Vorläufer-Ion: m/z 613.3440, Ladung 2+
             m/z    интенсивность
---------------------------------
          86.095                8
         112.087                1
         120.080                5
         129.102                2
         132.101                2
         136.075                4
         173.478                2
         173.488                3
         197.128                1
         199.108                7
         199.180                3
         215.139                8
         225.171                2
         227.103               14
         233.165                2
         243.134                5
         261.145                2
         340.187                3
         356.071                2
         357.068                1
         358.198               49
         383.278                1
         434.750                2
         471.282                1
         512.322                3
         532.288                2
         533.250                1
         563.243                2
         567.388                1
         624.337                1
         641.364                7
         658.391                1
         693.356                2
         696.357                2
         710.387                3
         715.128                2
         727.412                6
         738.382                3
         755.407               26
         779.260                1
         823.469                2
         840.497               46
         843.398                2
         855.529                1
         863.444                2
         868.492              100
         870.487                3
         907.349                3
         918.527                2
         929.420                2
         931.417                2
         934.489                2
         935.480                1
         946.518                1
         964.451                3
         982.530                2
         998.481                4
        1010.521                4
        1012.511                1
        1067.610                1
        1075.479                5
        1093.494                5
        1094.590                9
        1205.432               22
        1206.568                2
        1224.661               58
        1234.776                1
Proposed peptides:
- RIIEENIPEL: 0.99
Modifications: none | Chemical formula: C54H92N14O18 | Calculated monoisotopic mass: 1224.6714 Da | Share of listed intensity explained: 62% | Backbone bonds with an ion: 7 of 9 | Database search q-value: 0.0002 | Species: Homo sapiens | Observed mass: 1224.673 Da
Matched peaks: b7 (868.492), y3 (358.198), a7 (840.497), b6 (755.407), int PE (227.103), b9 (1094.590), imm. L/I (86.095), b5 (641.364), int PE-CO (199.108), a6 (727.412), y2-H2O (243.134), b4 (512.322), b6-NH3 (738.382), y3-H2O (340.187), y1 (132.101), y2 (261.145), y6-H2O (696.357), b7^2 (434.750), y4 (471.282), imm. R-NH3 (112.087), b5-NH3 (624.337), b3 (383.278)

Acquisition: Organism: Homo sapiens. Recorded for this sample: run type: fraction series; strain: SK-N-MC expressing HLA-A*02:01; material: cells; health: Ewing sarcoma; treatment: untreated; extract: HLA class I peptides (bb7.2 immunoprecipitation); fraction: 4. Keep in mind that nobody digested this sample with a protease before measuring it. Tandem mass spectra were obtained on Orbitrap Fusion.